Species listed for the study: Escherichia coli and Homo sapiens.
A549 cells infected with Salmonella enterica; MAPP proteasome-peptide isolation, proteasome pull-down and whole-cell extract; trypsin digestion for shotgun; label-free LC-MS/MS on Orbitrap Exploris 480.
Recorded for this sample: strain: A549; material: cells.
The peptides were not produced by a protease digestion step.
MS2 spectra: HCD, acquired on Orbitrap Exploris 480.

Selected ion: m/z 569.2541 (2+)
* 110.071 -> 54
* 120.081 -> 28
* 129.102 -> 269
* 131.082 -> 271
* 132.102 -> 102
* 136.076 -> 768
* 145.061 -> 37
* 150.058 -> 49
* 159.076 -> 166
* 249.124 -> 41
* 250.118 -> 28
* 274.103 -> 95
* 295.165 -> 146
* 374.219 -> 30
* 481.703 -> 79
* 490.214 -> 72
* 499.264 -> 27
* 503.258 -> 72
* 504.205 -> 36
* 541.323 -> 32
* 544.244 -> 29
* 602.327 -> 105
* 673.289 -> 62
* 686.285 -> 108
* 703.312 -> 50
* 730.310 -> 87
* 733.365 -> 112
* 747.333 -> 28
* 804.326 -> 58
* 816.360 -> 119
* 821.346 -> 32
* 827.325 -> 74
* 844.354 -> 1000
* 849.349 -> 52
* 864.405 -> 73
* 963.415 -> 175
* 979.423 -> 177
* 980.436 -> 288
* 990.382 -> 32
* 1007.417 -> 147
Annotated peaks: 374.22: y(3) +QRA, 503.26: y(4) +E, 602.33: y(5) +V, 733.37: y(6) +M, 864.41: y(7) +M, 145.06: b(2) +SG, 274.10: b(3) +E
Proposed sequence: SGEMMVEQRA
Confidence in the match: highly likely, 90%
Modifications: none; Formula: C44H76N14O17S2; Monoisotopic mass: 1136.4954 Da; Order not shown by the fragments: S1-G2, Q8-A10